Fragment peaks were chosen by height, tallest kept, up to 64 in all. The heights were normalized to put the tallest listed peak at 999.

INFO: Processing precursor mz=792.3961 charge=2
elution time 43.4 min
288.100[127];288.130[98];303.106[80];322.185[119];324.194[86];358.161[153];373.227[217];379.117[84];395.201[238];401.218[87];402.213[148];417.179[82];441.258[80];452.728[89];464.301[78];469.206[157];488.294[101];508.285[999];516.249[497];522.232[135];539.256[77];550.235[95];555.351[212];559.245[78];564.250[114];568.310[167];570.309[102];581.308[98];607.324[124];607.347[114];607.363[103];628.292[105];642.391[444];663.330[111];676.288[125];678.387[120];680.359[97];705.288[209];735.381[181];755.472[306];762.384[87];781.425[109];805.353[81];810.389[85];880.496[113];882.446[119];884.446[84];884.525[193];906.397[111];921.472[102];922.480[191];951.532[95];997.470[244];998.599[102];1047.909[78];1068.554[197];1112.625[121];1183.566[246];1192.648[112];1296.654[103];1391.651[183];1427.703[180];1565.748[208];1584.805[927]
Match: VGMLDFQDAVLAHPA - confident
PTMs: none
Elemental formula: C71H110N18O21S
Monoisotopic mass: 1582.7814 Da
Explained intensity: 34%
Backbone bonds with an ion: 9 of 14
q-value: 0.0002
From protein: N-acetylmuramate/N-acetylglucosamine kinase (amgK, Q9A2M2)
Position in protein: 243-257
Species: Caulobacter vibrioides
Measured neutral mass: 1582.778 Da
Order not fixed by the main ion series: V1-G2, Q7-D8, A12-A15
Fragment matches:
322.19  int. LAH
373.23  a4
395.20  y4
401.22  b4
417.18  int. GMLD
452.73  y9-17^2
508.29  y5
516.25  b5
607.36  y6
663.33  b6
678.39  y7
906.40  b8
921.47  y9
1068.55  y10
1183.57  y11
1296.65  y12
1427.70  y13

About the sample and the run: The analysed material came from Caulobacter vibrioides NA1000. Digested with trypsin. Acquisition was done on timsTOF Pro.